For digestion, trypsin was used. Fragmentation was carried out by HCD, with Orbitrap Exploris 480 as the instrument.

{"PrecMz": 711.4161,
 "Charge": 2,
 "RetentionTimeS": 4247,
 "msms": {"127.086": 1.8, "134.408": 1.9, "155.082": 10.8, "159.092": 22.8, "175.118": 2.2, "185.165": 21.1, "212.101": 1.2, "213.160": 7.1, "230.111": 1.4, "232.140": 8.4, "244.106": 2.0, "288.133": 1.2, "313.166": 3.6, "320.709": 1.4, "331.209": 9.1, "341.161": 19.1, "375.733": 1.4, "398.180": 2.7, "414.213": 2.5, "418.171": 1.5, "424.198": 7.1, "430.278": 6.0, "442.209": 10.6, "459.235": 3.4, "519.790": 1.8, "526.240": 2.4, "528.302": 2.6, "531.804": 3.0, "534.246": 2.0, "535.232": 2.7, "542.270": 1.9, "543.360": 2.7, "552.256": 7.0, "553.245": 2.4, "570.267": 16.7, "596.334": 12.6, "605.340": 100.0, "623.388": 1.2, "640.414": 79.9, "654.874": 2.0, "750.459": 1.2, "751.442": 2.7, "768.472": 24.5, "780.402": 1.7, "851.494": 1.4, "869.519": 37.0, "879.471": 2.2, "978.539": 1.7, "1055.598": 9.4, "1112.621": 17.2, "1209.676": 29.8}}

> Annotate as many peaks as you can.
y11++: 605.340
y6: 640.414
y8: 869.519
y11: 1209.676
y7: 768.472
imm. W: 159.092
a2: 185.165
internal PGW: 341.161
y10: 1112.621
internal PGWTQ: 570.267
y11-H2O++: 596.334
internal PG: 155.082
internal PGWT: 442.209
y9: 1055.598
y3: 331.209
y2: 232.140
b2: 213.160
y4: 430.278
y5: 543.360
y7-NH3: 751.442
y9++: 528.302
y1: 175.118
b8: 879.471
y12++: 654.874
internal GW: 244.106
internal PG-CO: 127.086
y9-NH3++: 519.790
y6++: 320.709
internal TQ: 230.111
internal WT: 288.133
y6-NH3: 623.388
internal TQ-H2O: 212.101

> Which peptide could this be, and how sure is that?
#1 LVPGWTQPIVVGR [99%]

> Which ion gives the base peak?
The ion y11++ accounts for m/z 605.340: the last 11 residues (PGWTQPIVVGR), charge 2+.